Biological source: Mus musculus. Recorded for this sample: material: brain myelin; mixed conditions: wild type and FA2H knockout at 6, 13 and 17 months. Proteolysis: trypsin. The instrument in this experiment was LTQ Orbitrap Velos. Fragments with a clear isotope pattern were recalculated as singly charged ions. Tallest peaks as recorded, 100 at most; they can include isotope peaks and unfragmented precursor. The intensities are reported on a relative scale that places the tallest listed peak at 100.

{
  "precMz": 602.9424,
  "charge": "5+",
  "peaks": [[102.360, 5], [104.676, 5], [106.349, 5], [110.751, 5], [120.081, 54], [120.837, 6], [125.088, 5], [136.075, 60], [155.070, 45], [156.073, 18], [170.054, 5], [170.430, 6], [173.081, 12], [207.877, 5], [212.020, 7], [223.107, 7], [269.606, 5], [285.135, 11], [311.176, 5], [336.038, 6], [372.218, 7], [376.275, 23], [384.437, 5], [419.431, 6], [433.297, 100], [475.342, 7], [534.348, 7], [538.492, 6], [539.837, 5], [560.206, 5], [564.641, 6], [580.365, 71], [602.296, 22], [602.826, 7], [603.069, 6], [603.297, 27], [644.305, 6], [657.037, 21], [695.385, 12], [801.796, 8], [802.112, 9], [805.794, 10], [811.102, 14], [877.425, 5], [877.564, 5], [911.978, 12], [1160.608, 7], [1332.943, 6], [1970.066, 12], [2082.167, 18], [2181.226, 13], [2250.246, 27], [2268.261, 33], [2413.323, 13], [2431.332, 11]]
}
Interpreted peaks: immonium F = 120.081, immonium Y = 136.075, b(2) = 285.135, y(4)++ = 372.218, y(1) = 376.275, y(2) = 433.297, y(3) = 580.365, b(13)+++ = 657.037, b(14) = 2082.167, b(15) = 2181.226, b(16)-H2O = 2250.246, b(16) = 2268.261, b(17)-H2O = 2413.323, b(17) = 2431.332
Top candidate: HFISGDEPK(tmt)EK(tmt)LELVSYFGK(tmt) (confidence 0.90)
Theoretical neutral mass: 3009.6784 Da; Precursor error: -0.9 ppm; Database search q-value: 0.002; Source protein: 2',3'-cyclic-nucleotide 3'-phosphodiesterase (Cnp, P16330); Species: Mus musculus; Precursor neutral mass: 3009.676 Da